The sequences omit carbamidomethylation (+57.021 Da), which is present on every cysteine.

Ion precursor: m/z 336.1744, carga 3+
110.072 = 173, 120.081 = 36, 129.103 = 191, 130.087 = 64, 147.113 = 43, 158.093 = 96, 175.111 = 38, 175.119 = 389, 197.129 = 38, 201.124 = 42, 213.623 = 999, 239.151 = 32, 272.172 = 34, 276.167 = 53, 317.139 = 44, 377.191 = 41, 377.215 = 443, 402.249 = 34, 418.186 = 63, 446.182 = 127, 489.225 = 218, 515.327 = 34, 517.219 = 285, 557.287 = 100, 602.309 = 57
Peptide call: CREALTTR - almost certain
Modifications: only the fixed ones; Elemental formula: C39H71N15O14S; Calculated monoisotopic mass: 1005.5026 Da; Share of listed intensity explained: 47%; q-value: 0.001; Protein: Golgi apparatus protein 1 (GLG1, Q92896)
Labelled peaks:
mz,ion
377.215,y3
175.119,y1
517.219,b4
489.225,a4
446.182,b3
158.093,y1-NH3
418.186,a3
276.167,y2
317.139,b2

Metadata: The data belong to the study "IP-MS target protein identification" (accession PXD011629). Sample details: material: SDS-PAGE gel band of immunoprecipitate; treatment: immunoprecipitation with monoclonal antibody; extract: antibody pull-down, in-gel digest. The protein sample was treated with trypsin for digestion. Fragmentation type: HCD.